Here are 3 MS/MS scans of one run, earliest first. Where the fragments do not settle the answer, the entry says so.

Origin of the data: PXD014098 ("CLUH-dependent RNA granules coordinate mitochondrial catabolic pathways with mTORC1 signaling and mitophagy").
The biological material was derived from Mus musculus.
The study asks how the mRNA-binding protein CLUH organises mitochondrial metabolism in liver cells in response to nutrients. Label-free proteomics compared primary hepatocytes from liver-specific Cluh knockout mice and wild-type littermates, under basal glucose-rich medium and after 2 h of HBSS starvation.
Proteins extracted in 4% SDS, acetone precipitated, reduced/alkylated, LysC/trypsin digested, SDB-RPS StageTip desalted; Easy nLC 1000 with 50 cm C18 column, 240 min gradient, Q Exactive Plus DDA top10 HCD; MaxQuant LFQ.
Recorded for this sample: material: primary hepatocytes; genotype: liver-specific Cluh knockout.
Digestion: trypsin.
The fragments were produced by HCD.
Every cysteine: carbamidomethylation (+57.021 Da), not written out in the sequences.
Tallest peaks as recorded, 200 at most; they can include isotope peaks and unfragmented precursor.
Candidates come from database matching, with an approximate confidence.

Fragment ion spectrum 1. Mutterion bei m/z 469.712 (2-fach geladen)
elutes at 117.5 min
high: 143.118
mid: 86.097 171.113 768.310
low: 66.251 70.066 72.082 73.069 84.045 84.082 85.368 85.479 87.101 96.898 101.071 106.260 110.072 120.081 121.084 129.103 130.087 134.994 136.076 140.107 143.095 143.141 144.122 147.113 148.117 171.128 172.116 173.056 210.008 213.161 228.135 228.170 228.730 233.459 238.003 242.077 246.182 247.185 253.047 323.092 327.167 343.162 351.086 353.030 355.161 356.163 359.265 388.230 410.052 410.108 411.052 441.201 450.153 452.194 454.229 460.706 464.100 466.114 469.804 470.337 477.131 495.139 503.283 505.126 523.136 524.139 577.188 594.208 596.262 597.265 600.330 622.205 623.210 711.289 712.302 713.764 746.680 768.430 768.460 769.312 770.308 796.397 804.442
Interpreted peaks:
* 147.11 = y1 +K
* 768.31 = y6
* 441.20 = y7²⁺ +L
* 171.11 = b2 +GL
* 129.10 = y1-H2O
* 130.09 = y1-NH3
* 143.12 = a2
* 460.71 = precursor-H2O²⁺
* 84.05 = E-H2O immonium
* 84.08 = K-NH3 immonium
* 86.10 = L/I immonium
* 87.10 = L/I immonium iso1
* 144.12 = a2 iso1
* 148.12 = y1 iso1
* 172.12 = b2 iso1
* 769.31 = y6 iso1
* 770.31 = y6 iso2
Match: GLM[+15.9949]ESEEK
Assignment confidence: 0.90
Next best: none
Mods: oxidation on M3 | Molecular formula: C37H63N9O17S | Theoretical neutral mass: 937.4063 Da | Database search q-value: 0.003 | Neutral mass: 937.409 Da | Order not shown by the fragments: M3-E7

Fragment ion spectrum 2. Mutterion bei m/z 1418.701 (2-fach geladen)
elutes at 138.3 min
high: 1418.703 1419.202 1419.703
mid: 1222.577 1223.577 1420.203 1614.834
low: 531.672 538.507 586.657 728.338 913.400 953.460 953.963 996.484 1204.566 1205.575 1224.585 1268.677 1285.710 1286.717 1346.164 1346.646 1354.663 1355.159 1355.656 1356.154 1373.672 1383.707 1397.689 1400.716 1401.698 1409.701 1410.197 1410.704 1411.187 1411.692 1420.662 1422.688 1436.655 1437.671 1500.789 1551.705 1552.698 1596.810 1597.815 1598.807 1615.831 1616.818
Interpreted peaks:
* 996.48 = y8
* 1222.58 = y10 +PE
* 1551.71 = y13 +DVD
* 1285.71 = b11
* 1614.83 = b14 +DVD
* 1204.57 = y10-H2O
* 1268.68 = b11-NH3
* 1383.71 = b12-NH3
* 1596.81 = b14-H2O
* 1597.82 = b14-NH3
* 1409.70 = precursor-H2O²⁺
* 1410.20 = precursor-NH3²⁺
* 1418.70 = precursor²⁺
* 1205.58 = y10-H2O iso1
* 1223.58 = y10 iso1
* 1224.59 = y10 iso2
* 1286.72 = b11 iso1
* 1410.70 = precursor-NH3²⁺ iso1
* 1419.20 = precursor²⁺ iso1
* 1419.70 = precursor²⁺ iso2
* 1420.20 = precursor²⁺ iso3
* 1552.70 = y13 iso1
* 1598.81 = b14-NH3 iso1
* 1615.83 = b14 iso1
Match: RRLVCLTVATDDVDPEGNESIWYK
Assignment confidence: 0.60
Next best: other (0.40)
Neutral mass: 2835.387 Da

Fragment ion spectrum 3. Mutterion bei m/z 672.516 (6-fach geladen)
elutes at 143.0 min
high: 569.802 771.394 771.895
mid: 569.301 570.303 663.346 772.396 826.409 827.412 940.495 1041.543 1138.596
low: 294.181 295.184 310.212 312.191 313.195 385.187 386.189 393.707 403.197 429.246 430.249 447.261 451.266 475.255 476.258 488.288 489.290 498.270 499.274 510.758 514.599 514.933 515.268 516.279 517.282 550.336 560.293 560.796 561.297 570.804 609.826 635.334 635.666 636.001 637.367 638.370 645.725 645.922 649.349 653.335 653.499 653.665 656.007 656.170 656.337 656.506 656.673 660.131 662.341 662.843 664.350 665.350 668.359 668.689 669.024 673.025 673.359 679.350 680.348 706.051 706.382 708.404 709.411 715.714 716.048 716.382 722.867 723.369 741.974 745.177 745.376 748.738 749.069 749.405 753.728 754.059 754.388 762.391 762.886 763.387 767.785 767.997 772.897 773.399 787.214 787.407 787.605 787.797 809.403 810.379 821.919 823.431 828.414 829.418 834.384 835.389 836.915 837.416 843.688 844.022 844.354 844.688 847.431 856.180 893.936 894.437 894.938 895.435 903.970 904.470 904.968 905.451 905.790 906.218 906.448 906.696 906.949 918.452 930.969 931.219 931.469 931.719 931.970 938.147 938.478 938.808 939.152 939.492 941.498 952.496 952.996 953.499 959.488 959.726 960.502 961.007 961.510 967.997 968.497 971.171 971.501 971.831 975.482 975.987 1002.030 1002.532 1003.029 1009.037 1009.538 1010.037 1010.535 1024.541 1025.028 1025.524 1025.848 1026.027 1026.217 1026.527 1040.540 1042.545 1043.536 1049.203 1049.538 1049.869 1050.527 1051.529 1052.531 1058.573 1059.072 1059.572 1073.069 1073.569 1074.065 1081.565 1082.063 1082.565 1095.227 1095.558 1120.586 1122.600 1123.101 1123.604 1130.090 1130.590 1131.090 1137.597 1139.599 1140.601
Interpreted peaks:
* 451.27 = y3 +YLR
* 550.34 = y4 +V
* 637.37 = y5 +S
* 708.40 = y6 +A
* 823.43 = y7 +D
* 722.87 = y12²⁺
* 771.39 = y13²⁺ +P
* 514.60 = y13³⁺
* 836.92 = y14²⁺ +M
* 893.94 = y15²⁺ +N
* 938.15 = y24³⁺
* 971.17 = y25³⁺ +V
* 1049.20 = y27³⁺ +AY
* 656.01 = y34⁶⁺
* 310.21 = b3 +VPL
* 560.29 = b10²⁺
* 609.83 = b11²⁺ +V
* 649.35 = b17³⁺
* 1002.03 = b18²⁺ +G
* 668.36 = b18³⁺
* 1058.57 = b19²⁺ +I
* 706.05 = b19³⁺
* 1122.60 = b20²⁺ +Q
* 748.74 = b20³⁺
* 762.39 = y13-H2O²⁺
* 762.89 = y13-NH3²⁺
* 514.93 = y13³⁺ iso1
* 515.27 = y13³⁺ iso2
* 638.37 = y5 iso1
* 656.17 = y34⁶⁺ iso1
* 656.34 = y34⁶⁺ iso2
* 656.51 = y34⁶⁺ iso3
* 668.69 = b18³⁺ iso1
* 669.02 = b18³⁺ iso2
* 706.38 = b19³⁺ iso1
* 709.41 = y6 iso1
* 723.37 = y12²⁺ iso1
* 749.07 = b20³⁺ iso1
* 749.41 = b20³⁺ iso2
* 763.39 = y13-NH3²⁺ iso1
* 771.90 = y13²⁺ iso1
* 772.40 = y13²⁺ iso2
* 772.90 = y13²⁺ iso3
* 837.42 = y14²⁺ iso1
* 894.44 = y15²⁺ iso1
* 894.94 = y15²⁺ iso2
* 895.44 = y15²⁺ iso3
* 938.48 = y24³⁺ iso1
* 938.81 = y24³⁺ iso2
* 971.50 = y25³⁺ iso1
* 971.83 = y25³⁺ iso2
* 1002.53 = b18²⁺ iso1
* 1003.03 = b18²⁺ iso2
* 1049.54 = y27³⁺ iso1
* 1049.87 = y27³⁺ iso2
* 1059.07 = b19²⁺ iso1
* 1059.57 = b19²⁺ iso2
* 1123.10 = b20²⁺ iso1
* 1123.60 = b20²⁺ iso2
Match: VPLVAMHHAYVVTERIEGIQNMPNVRDHDASVYLR
Assignment confidence: 0.99
Next best: none
Mods: none | Molecular formula: C177H281N53O51S2 | Theoretical neutral mass: 4029.0465 Da | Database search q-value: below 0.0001 | Neutral mass: 4029.052 Da | Order not shown by the fragments: P2-L3, V4-H8, A9-Y10, V12-E17, N24-H28, Y33-R35
Further peaks fit a co-eluting peptide: GFPTIYFSPANK, 2+, precursor 671.35. Ions: b4 403.20, y4 429.25, b5 516.28, y6 663.35, b6 679.35, b7 826.41, y8 939.49, y9 1040.54, y10 1137.60